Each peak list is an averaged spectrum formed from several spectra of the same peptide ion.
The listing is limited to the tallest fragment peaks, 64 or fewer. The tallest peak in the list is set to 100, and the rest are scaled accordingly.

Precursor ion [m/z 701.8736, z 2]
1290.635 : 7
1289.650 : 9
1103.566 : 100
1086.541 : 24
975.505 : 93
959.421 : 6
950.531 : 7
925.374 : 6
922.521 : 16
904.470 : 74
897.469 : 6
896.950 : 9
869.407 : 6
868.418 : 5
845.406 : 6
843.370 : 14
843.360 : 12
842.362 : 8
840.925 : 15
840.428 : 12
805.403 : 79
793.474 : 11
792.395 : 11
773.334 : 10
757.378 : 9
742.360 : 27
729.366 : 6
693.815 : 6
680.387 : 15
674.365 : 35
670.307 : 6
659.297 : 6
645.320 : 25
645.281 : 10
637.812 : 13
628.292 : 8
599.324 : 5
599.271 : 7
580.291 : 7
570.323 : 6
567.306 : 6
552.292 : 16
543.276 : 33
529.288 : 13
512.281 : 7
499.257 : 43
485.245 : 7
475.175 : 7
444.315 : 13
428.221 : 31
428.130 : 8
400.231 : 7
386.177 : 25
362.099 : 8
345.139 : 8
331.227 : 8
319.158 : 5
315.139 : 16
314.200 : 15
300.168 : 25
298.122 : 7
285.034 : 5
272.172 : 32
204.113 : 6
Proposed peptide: IWQAVMDDLLAK
Match probability: 0.99
Runners-up: none
PTMs: none
Share of listed intensity explained: 69%
Cleavages seen: 8 of 11
Explained peaks: 331.227 = y3, 444.315 = y4, 674.365 = y6, 805.403 = y7, 904.470 = y8, 975.505 = y9, 1103.566 = y10, 552.292 = y10²⁺, 1289.650 = y11, 645.320 = y11²⁺, 300.168 = b2, 428.221 = b3, 499.257 = b4, 729.366 = b6, 959.421 = b8, 314.200 = y3-NH3, 1086.541 = y10-NH3, 543.276 = y10-H2O²⁺, 272.172 = a2, 400.231 = a3, 315.139 = int(WQ), 362.099 = int(MDD), 386.177 = int(WQA), 475.175 = int(MDDL), 485.245 = int(WQAV), 1290.635 = y11 M+1

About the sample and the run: Sample: Zea mays. The spectra were recorded with CID fragmentation.